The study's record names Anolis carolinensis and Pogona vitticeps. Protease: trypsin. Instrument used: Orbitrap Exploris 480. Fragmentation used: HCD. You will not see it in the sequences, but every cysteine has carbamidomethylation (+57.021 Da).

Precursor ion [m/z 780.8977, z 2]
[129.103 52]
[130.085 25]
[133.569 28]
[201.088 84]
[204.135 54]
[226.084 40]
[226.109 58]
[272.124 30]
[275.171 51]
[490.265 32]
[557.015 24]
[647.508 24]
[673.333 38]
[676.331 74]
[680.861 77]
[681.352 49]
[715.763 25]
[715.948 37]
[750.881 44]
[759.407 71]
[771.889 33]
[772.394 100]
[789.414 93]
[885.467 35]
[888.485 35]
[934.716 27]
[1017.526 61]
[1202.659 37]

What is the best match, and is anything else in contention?
AEASGKEVLGESQAGK
Confidence in the match: high

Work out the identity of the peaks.
129.10 y1-H2O+
130.09 y1-NH3+
201.09 b2+
204.14 y2+
272.12 b3+
275.17 y3+
490.27 y5+
676.33 y7+
680.86 y14++
771.89 precursor-H2O++
772.39 b8+
789.41 y8+
885.47 b9+
888.49 y9+
1017.53 y10+